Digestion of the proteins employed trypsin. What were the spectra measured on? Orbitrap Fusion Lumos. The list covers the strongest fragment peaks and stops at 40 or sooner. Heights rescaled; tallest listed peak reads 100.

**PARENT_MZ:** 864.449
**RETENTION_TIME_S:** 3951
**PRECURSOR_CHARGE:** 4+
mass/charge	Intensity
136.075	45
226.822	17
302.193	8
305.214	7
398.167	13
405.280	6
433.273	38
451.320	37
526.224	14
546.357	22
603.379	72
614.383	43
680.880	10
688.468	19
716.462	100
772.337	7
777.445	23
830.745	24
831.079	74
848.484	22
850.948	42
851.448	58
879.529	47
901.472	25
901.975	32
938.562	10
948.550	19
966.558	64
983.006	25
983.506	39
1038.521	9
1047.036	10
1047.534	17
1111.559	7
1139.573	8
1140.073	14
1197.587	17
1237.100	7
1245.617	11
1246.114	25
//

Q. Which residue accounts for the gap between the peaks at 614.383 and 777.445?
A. Observed difference: 163.062. Matching residue: tyrosine (Y). Residue mass: 163.063.

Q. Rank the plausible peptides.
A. {"[TMTpro]-QIGIYSPNGQQYTPQDREQVAYYK[TMTpro]": "99%"}

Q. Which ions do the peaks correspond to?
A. 716.46 b4 | 603.38 b3 | 966.56 b6 | 851.45 y11++ M+1 | 879.53 b5 | 136.08 immonium Y | 614.38 y2 | 850.95 y11++ | 983.51 y13++ M+1 | 433.27 b1 | 451.32 y1 | 901.98 y12++ M+1 | 901.47 y12++ | 983.01 y13++ | 1246.11 b19-NH3++ | 777.45 y3 | 848.48 y4 | 546.36 b2 | 688.47 a4 | 948.55 b6-H2O | 1047.53 y14++ M+1 | 1140.07 y16++ M+1 | 1245.62 b19-H2O++ | 680.88 y8++ | 938.56 a6 | 1047.04 y14++ | 1038.52 y14-NH3++ | 1139.57 y16++ | 305.21 cleaved tag | 405.28 a1

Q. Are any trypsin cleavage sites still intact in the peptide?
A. Yes; the enzyme missed 1, after R17.

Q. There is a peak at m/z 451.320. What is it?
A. m/z 451.320 represents y1, namely the last residue (K), charge 1+.